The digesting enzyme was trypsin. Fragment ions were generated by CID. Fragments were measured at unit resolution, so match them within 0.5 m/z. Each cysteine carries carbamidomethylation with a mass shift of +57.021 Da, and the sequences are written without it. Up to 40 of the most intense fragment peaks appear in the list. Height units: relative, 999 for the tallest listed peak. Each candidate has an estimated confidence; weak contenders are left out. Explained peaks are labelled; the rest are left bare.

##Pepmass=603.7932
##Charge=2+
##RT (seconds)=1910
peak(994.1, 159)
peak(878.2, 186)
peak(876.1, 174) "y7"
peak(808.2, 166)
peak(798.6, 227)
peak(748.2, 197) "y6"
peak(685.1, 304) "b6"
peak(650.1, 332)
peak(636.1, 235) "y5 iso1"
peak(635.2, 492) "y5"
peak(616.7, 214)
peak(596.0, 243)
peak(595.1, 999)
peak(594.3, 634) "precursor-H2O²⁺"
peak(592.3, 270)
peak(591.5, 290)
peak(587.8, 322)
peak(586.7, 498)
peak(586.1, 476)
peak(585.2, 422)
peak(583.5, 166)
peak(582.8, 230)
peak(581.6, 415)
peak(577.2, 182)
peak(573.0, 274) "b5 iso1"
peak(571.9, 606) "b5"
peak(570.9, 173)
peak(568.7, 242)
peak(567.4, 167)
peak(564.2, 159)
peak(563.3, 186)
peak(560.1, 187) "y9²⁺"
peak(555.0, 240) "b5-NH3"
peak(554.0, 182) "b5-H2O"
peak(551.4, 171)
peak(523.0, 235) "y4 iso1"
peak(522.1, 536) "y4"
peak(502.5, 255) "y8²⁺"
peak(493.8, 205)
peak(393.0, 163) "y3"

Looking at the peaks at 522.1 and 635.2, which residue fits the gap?
The residue mass of leucine or isoleucine (L/I) is 113.1, which matches the gap of 113.1.

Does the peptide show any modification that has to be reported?
Yes. Modification(s): oxidation on M8.

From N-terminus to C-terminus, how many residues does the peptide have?
It has 10 residues.

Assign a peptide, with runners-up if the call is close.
{"SDQQLLEM[Oxidation]AR": "99%"}

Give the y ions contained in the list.
y3, y4, y5, y6, y7, y8 and y9.

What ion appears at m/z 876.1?
m/z 876.1 represents y7, namely the last 7 residues (QLLEMAR), charge 1+.

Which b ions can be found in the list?
b5 and b6.